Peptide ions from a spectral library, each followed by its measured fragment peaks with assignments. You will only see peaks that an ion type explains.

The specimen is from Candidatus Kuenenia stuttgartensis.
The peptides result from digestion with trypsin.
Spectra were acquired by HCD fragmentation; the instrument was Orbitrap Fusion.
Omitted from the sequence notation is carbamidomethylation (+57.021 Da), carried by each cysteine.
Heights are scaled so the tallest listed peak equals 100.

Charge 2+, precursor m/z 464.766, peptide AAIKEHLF
<pre>
120.0815 | 23 (immonium F)
143.0823 | 28 (b2)
166.0872 | 23 (y1)
223.1565 | 6 (int. HL-CO)
242.1878 | 6 (int. IK)
249.0995 | 11 (int. EH-H2O)
251.1516 | 17 (int. HL)
256.1670 | 5 (b3)
267.1102 | 22 (int. EH)
279.1718 | 18 (y2)
325.6862 | 31 (b6^2)
337.1888 | 5 (y5^2)
362.1843 | 5 (int. EHL-H2O)
377.1953 | 6 (int. KEH-H2O)
380.1948 | 18 (int. EHL)
382.2286 | 6 (b7^2)
384.2627 | 4 (b4)
393.7308 | 18 (y6^2)
395.2058 | 17 (int. KEH)
416.2313 | 23 (y3)
429.2495 | 11 (y7^2)
495.2951 | 16 (b5-H2O)
508.2903 | 48 (int. IKEH)
513.3055 | 15 (b5)
527.2644 | 6 (y4-H2O)
545.2747 | 15 (y4)
622.3705 | 45 (a6)
632.3542 | 9 (b6-H2O)
650.3654 | 100 (b6)
673.3702 | 57 (y5)
763.4493 | 6 (b7)
786.4548 | 24 (y6)
857.4920 | 7 (y7)
</pre>
Reliability: very strong, 99%

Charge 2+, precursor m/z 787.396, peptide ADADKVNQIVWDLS
<pre>
159.0926 | 98 (immonium W)
187.0724 | 21 (b2)
201.1246 | 71 (y2-H2O)
219.1351 | 38 (y2)
356.1949 | 17 (int. NQI)
401.1839 | 68 (int. VWD)
415.1999 | 29 (int. WDL)
421.7058 | 29 (b8^2)
478.2481 | 23 (b9^2)
501.2332 | 19 (b5)
600.3009 | 30 (b6)
714.3466 | 19 (b7)
842.4044 | 100 (b8)
938.4619 | 24 (b9-NH3)
955.4890 | 88 (b9)
1037.5330 | 24 (b10-NH3)
1054.5582 | 95 (b10)
1355.6631 | 25 (b12)
1356.6670 | 36 (b12 isotope)
</pre>
Reliability: very strong, 99%